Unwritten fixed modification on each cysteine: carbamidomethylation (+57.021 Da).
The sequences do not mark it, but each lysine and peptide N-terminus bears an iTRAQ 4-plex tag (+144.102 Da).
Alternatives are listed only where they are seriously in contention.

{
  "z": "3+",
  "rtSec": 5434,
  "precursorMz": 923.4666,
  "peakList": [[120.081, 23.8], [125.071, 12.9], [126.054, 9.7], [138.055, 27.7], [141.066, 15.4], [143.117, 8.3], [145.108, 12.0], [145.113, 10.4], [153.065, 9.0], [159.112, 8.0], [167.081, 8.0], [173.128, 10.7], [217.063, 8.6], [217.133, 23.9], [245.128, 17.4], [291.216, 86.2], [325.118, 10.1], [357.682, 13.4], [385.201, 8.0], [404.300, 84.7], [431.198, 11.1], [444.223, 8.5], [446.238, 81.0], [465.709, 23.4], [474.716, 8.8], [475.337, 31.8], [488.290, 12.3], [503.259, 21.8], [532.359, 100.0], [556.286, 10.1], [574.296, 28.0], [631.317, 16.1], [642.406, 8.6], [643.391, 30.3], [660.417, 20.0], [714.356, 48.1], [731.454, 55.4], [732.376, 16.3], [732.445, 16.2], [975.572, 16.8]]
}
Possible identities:
1. VSN(deam)GAGTM(ox)SVSLVADENPFAQGALK (85%)
2. anything else (15%)
PTMs: deamidation on N3 and oxidation on M8
Chemical formula: C113[13C]6H194N30[15N]2O41S
Theoretical neutral mass: 2767.3942 Da
Error: -5.9 ppm
Intensity explained: 74%
Cleavages seen: 11 of 24
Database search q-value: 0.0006
From protein: Gelsolin (GSN, P06396)
Location: 303-327
Order taken from the database: V1-N3, T7-N17, P18-F19
Fragment ions: y1 = 291.22; y2 = 404.30; y3 = 475.34; y4 = 532.36; y5 = 660.42; y6 = 731.45; y8 = 975.57; y8²⁺ = 488.29; b3 = 446.24; b4 = 503.26; b5 = 574.30; b6 = 631.32; y5-NH3 = 643.39; b5-H2O = 556.29; b7-H2O = 714.36; int(PF-CO) = 217.13; int(PF) = 245.13; int(PFAQ) = 444.22; imm(F) = 120.08

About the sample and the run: The specimen is from Homo sapiens. The study examines the proteomic basis of intracranial aneurysm formation, rupture and subsequent cerebral vasospasm. Pooled brain vessel tissue and serum from three patient subgroups with intracranial aneurysm and a control group without cerebrovascular disorder were compared by iTRAQ labelling, with each run holding all four groups. Conditions of this sample: material: brain vessel tissue; groups in itraq mix: control and three intracranial aneurysm subgroups (pooled). Protease for the digest: trypsin. The fragmentation method was HCD, and the measurements were made on LTQ Orbitrap.